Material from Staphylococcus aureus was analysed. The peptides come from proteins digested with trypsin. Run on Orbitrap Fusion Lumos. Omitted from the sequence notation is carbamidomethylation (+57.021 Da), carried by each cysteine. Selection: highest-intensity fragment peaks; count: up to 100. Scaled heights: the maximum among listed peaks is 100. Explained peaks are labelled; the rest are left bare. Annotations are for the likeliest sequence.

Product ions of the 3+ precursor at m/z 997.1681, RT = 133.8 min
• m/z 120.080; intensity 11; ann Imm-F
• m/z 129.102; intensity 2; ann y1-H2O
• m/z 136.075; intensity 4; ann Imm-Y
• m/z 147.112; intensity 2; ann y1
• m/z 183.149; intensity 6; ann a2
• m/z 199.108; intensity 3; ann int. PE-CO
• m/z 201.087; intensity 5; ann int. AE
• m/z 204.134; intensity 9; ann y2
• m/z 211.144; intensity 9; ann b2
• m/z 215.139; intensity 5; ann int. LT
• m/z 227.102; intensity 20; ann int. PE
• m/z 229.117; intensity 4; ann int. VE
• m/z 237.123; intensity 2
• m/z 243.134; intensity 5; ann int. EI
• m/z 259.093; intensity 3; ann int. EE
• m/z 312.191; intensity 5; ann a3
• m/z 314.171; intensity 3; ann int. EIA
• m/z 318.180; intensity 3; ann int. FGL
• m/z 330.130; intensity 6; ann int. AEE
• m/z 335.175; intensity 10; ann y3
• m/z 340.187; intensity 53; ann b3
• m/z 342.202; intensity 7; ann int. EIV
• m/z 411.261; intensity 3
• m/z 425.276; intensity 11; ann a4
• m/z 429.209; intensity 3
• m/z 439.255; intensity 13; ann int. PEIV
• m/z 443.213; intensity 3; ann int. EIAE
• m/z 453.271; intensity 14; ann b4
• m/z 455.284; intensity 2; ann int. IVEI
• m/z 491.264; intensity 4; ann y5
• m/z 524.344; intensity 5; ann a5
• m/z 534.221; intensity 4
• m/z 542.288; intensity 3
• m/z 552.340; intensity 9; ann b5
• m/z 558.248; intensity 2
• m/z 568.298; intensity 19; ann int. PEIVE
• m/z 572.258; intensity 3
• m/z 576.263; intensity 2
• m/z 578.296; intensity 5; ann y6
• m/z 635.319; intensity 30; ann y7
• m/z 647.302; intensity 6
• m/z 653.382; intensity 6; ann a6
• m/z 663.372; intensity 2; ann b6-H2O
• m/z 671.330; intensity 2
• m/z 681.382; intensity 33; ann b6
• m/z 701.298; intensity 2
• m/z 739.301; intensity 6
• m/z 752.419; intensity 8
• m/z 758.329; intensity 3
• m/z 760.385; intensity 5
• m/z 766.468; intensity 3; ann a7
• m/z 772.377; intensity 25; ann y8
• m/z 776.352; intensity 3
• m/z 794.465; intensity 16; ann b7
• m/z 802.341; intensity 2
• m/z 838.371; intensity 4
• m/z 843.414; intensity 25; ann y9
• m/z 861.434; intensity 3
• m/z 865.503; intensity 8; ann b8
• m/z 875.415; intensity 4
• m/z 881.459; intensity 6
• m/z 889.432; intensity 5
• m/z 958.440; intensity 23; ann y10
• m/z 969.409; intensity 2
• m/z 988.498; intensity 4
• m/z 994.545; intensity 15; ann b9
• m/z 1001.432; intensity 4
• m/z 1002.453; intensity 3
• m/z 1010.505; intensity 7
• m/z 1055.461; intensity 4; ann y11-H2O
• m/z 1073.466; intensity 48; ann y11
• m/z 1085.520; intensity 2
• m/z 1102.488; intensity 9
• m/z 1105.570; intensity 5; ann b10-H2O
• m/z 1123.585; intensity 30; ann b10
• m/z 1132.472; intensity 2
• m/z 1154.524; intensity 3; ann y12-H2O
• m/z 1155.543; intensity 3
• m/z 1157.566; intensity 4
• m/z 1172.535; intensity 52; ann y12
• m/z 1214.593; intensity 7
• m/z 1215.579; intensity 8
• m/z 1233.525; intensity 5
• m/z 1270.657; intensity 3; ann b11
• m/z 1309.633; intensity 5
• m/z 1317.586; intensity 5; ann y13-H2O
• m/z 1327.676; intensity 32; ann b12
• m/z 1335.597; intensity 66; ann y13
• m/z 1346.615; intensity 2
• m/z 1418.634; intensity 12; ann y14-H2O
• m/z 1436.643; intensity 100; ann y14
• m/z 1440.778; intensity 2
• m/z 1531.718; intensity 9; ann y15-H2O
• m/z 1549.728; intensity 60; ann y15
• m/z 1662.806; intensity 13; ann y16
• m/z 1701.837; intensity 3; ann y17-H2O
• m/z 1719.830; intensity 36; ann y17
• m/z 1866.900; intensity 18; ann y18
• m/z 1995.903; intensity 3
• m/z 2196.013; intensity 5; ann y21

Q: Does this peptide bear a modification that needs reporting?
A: Modifications to report: none.

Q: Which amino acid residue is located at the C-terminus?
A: Lysine, K.

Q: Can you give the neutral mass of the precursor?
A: The value is 2988.482 Da, the product of (m/z − 1.00728) and 3.

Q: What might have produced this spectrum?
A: LPEIVEIAEEFGLLTYVDDAHGSGVMGK
How sure: very strong

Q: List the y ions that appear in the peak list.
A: y1, y2, y3, y5, y6, y7, y8, y9, y10, y11, y12, y13, y14, y15, y16, y17, y18 and y21.

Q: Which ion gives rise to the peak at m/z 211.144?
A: The signal at m/z 211.144 corresponds to b2, namely the first 2 residues (LP), charge 1+.